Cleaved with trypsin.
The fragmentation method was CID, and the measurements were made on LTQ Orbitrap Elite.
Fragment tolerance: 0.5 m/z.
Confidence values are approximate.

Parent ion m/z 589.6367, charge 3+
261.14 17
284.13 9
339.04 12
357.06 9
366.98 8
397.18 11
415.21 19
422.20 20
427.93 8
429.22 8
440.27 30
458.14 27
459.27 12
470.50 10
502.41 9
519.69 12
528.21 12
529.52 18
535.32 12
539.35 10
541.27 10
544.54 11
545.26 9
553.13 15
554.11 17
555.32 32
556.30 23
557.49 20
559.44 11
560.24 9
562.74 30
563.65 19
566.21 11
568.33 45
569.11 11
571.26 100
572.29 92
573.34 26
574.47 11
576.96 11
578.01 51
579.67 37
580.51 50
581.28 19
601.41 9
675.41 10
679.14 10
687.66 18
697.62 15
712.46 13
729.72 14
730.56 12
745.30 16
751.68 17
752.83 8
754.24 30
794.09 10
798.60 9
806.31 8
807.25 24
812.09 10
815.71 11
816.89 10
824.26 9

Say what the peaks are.
y2 261.14, y8(2+) 429.22, b9(2+) 519.69, y6 601.41, y13(2+) 687.66, b13(2+) 697.62, y14(2+) 751.68, b14(2+) 754.24, y15(2+) 815.71

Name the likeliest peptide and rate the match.
HQKPSAM(ox)NQQGGIINK (confidence 0.99)

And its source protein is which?
Large ribosomal subunit protein uL24 (rplX, Q18CG6), residues 44 to 59.

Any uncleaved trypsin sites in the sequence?
No, none.

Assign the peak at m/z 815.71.
That peak, m/z 815.71, is y15(2+): the last 15 residues (QKPSAMNQQGGIINK), charge 2+.

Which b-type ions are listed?
b9, b13 and b14.